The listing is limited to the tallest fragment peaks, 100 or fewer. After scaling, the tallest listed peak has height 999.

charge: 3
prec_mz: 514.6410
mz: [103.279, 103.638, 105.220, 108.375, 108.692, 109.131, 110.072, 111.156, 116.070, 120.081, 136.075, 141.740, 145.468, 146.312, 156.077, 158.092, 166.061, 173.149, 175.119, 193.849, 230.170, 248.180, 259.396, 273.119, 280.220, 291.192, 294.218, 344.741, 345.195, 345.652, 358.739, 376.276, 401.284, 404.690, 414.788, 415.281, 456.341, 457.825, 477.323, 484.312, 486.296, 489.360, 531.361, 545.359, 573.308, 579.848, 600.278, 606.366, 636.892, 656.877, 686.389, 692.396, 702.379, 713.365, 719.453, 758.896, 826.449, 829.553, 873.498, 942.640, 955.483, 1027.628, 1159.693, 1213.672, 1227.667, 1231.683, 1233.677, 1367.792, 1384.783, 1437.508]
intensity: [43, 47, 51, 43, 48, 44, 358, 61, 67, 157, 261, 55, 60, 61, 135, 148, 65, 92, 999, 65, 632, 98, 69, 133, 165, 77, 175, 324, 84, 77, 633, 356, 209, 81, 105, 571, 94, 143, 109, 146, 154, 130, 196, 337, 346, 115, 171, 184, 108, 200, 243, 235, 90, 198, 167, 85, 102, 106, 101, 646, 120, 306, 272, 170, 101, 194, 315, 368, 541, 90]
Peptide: [TMT6plex]-K[TMT6plex]EILFYDR
Certainty: very high
Other possibilities: none found
Chemical formula: C67[13C]8H118N14[15N]2O18
Calculated mass: 1540.9019 Da
Precursor mass error: -0.5 ppm
Intensity explained: 43%
Bond coverage: 6 of 7
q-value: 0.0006
Stretches of unproven order: Y6-D7
Annotation:
m/z 120.08: imm. F
m/z 136.08: imm. Y
m/z 158.09: y1-NH3
m/z 175.12: y1
m/z 230.17: whole tag
m/z 273.12: y2-NH3
m/z 294.22: b1++
m/z 358.74: b2++
m/z 415.28: b3++
m/z 545.36: b5++
m/z 600.28: y4
m/z 713.37: y5
m/z 826.45: y6
m/z 829.55: b3
m/z 942.64: b4
m/z 955.48: y7
m/z 1367.79: b7

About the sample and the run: Organism: Canis lupus familiaris. Protease: trypsin. The instrument was Orbitrap Fusion Lumos.